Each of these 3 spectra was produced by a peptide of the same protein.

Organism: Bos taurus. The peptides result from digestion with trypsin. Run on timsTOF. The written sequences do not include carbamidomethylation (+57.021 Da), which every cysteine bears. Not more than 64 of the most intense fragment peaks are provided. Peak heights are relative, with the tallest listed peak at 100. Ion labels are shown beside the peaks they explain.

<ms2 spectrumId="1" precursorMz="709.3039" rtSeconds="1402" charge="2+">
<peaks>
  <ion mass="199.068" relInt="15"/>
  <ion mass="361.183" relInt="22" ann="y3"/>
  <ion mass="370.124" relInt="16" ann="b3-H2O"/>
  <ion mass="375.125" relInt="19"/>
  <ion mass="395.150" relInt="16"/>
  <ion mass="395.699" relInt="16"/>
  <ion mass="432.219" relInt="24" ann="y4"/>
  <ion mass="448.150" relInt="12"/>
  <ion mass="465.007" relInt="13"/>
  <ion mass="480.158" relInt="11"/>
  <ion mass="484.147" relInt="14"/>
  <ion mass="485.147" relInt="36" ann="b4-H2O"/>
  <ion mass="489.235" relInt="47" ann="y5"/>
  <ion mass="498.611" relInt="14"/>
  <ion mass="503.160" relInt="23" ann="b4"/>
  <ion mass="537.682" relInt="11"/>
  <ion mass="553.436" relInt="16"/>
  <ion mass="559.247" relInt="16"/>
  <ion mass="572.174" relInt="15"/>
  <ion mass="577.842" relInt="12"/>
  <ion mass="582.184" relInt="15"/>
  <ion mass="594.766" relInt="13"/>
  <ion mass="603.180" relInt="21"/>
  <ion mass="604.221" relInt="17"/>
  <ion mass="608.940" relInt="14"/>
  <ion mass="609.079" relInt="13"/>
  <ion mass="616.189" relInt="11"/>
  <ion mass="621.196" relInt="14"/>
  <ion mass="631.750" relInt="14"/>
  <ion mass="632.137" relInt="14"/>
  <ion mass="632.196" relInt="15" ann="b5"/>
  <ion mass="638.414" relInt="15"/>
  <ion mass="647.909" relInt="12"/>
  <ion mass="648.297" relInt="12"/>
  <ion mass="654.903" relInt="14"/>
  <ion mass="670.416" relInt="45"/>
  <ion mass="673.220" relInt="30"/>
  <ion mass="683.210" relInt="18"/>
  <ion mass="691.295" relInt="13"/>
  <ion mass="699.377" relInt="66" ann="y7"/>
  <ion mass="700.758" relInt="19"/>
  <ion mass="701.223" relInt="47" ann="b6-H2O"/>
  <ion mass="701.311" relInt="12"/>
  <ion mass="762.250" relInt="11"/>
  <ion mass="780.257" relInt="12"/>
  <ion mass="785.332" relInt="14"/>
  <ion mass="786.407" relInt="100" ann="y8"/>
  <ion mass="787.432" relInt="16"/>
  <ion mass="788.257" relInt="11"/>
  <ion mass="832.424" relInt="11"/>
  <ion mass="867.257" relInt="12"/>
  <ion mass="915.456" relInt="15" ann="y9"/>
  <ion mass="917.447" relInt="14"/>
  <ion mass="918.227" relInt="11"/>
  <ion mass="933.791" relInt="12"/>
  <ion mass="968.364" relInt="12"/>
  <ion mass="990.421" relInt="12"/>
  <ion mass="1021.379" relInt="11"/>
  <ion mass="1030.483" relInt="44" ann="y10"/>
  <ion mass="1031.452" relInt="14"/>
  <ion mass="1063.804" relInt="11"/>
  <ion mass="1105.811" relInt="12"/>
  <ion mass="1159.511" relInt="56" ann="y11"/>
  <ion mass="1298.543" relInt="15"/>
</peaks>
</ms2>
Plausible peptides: {"EEEDESPLGAEGR": 0.99}

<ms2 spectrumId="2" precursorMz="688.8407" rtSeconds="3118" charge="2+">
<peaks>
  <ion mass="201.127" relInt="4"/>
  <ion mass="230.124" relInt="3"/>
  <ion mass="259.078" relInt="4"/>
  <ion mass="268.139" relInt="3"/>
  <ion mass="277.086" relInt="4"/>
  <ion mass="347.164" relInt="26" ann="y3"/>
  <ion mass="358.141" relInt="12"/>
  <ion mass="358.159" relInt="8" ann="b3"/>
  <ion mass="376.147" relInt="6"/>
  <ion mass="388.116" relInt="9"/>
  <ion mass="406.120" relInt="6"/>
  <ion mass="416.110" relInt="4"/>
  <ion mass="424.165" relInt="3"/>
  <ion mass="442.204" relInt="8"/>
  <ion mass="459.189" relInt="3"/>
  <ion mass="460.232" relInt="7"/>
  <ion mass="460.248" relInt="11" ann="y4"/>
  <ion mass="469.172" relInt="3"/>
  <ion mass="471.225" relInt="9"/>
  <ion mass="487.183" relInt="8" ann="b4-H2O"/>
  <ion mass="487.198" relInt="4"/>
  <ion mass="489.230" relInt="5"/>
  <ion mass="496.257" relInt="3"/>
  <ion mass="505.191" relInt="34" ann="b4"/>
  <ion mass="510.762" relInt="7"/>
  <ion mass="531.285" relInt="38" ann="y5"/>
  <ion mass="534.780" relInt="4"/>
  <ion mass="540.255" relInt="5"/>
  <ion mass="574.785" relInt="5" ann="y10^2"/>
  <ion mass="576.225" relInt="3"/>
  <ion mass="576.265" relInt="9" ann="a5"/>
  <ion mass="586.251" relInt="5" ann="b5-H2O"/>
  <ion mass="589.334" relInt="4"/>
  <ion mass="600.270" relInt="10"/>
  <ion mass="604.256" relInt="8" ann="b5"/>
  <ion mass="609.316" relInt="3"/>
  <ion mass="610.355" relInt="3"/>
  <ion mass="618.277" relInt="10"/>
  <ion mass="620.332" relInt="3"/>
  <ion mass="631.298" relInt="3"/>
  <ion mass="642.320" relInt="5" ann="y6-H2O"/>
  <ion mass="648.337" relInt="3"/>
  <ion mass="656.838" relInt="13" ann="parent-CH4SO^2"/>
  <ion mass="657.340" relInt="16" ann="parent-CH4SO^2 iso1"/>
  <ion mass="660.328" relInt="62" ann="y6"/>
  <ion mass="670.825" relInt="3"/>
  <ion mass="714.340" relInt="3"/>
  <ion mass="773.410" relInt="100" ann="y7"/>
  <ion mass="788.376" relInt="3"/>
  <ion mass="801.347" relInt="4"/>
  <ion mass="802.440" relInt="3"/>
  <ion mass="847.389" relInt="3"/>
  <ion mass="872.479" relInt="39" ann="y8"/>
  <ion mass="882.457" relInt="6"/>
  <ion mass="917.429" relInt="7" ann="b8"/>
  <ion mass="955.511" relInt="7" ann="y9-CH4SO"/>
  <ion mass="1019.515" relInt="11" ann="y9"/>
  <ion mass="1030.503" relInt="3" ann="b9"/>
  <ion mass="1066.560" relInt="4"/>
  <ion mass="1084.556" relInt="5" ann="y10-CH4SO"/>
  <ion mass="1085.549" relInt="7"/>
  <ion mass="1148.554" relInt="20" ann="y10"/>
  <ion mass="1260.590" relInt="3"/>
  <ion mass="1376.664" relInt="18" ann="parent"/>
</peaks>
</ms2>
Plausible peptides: {"VEEM[Oxidation]VLEAIGDR": 0.99}

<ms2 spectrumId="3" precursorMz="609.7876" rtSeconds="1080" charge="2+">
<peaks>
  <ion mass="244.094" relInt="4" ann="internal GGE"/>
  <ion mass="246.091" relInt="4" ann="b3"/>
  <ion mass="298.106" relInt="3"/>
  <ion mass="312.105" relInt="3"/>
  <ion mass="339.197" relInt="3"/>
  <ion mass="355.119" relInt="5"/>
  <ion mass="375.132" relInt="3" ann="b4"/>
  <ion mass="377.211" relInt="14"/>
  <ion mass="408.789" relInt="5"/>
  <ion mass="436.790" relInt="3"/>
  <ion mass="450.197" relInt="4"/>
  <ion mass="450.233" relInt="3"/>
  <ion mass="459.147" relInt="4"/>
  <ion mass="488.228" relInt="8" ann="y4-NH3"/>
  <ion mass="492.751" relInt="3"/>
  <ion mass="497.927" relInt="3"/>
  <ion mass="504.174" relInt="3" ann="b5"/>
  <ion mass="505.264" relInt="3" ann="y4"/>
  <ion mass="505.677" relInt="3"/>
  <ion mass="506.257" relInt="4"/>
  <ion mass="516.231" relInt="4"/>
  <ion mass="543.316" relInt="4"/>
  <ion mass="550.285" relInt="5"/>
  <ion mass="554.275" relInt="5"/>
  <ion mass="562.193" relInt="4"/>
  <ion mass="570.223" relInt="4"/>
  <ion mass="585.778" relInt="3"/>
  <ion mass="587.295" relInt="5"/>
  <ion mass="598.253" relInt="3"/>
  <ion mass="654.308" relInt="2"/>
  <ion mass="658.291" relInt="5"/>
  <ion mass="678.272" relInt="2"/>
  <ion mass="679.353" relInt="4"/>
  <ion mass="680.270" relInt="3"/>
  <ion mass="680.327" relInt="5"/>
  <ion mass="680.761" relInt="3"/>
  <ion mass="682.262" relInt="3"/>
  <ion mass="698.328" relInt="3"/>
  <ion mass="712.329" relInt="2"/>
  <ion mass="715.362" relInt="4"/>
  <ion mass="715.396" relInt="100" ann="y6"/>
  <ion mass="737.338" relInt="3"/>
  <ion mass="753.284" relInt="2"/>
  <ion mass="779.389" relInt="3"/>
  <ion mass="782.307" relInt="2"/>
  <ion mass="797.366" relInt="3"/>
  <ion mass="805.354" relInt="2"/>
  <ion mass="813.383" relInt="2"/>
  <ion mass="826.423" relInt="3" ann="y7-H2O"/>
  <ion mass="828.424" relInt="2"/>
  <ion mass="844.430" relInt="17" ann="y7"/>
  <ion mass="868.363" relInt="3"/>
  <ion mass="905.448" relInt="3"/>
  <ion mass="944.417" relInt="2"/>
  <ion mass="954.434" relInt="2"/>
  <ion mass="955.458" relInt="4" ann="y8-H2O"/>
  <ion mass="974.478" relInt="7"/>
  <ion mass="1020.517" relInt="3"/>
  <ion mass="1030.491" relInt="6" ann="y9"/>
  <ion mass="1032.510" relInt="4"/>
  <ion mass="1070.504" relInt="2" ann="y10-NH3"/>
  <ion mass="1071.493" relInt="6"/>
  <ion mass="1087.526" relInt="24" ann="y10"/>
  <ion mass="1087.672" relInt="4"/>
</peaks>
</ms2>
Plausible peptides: {"MGGEEPLQTEK": 0.99}

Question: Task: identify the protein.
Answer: Paralemmin 3 (PALM3, A0A3Q1LZW1).

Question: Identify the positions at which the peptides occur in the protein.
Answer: VEEMVLEAIGDR (259-270), EEEDESPLGAEGR (385-397), MGGEEPLQTEK (612-622).

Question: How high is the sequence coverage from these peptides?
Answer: 36 of 762 residues (5%).